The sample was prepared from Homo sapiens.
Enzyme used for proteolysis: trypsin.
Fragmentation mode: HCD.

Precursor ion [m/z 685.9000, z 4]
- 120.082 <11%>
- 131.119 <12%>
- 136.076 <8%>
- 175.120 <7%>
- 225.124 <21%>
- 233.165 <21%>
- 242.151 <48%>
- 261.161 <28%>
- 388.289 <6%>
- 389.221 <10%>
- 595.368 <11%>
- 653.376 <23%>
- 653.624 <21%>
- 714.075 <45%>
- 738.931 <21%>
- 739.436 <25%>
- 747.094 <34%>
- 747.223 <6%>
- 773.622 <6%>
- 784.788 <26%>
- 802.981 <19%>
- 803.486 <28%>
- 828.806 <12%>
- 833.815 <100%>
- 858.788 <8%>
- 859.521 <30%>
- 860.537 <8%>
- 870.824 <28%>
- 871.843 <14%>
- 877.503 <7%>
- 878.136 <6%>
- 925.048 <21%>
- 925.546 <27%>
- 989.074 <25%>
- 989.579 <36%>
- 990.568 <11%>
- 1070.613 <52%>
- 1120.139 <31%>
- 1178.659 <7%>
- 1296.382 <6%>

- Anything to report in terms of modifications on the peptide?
  No, there is none to report.

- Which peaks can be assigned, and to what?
  175.120: y1
595.368: y5
738.931: y13²⁺
802.981: y14²⁺
859.521: y15²⁺
925.048: y16²⁺
989.074: y17²⁺
1070.613: y18²⁺
714.075: y18³⁺
1120.139: y19²⁺
747.094: y19³⁺
784.788: y20³⁺
833.815: y21³⁺
242.151: b2
389.221: b3
877.503: b14²⁺
261.161: y4-NH3²⁺
225.124: b2-NH3
120.082: Imm-F
136.076: Imm-Y
739.436: y13²⁺ isotope
803.486: y14²⁺ isotope
925.546: y16²⁺ isotope
989.579: y17²⁺ isotope

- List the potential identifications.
  IQFLVYQMLKGLRYIHAAGIIHR (high, 99%)

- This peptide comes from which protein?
  Mitogen-activated protein kinase 12 (MAPK12, P53778), residues 130 to 152.

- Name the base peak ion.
  m/z 833.815 is due to y21³⁺, that is, the last 21 residues (FLVYQMLKGLRYIHAAGIIHR), charge 3+.

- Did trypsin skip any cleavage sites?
  Yes; the enzyme missed 2, after K10 and R13.